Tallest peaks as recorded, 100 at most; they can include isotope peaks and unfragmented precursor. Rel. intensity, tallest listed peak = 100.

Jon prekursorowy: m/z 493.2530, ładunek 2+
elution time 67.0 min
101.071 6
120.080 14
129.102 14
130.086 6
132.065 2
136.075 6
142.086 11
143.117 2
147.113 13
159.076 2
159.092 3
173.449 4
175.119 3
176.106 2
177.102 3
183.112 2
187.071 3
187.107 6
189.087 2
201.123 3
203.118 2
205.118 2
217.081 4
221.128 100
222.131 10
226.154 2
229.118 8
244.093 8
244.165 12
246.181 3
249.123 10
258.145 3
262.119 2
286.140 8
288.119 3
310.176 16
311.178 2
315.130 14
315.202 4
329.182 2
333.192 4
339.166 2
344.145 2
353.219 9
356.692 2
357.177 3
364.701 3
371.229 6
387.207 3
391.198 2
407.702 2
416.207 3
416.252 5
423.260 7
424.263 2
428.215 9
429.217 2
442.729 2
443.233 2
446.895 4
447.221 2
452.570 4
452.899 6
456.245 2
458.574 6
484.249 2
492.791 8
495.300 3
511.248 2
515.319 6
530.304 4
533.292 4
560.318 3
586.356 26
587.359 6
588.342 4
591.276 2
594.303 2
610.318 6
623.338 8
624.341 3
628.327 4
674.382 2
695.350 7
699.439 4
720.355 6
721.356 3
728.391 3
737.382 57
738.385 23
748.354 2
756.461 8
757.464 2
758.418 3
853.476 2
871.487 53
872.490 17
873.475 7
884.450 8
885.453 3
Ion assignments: y1 147.113, y2 310.176, y3 423.260, y5 623.338, y6 737.382, y7 884.450, y7^2 442.729, b2 249.123, y1-H2O 129.102, y1-NH3 130.086, y6-NH3 720.355, a2 221.128, parent-H2O^2 484.249, int NEA 315.130, int NEAL 428.215, Imm-F 120.080, Imm-Y 136.075, a2 13C 222.131, y2 13C 311.178, y3 13C 424.263, int NEAL 13C 429.217, y7^2 13C 443.233, y5 13C 624.341, y6-NH3 13C 721.356, y6 13C 738.385, y7 13C 885.453
First choice: TFNEALYK 0.99
Elemental formula: C46H68N10O14
Explained intensity: 47%
Cleavages seen: 6 of 7
Observed mass: 984.491 Da
Order taken from the database: E4-A5

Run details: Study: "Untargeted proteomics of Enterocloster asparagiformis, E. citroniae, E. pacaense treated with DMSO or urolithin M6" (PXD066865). Recorded for this sample: material: cell lysate; treatment: vehicle (DMSO); time: 4 h. Enzymatic digestion was performed using trypsin. Instrument of acquisition: Orbitrap Fusion.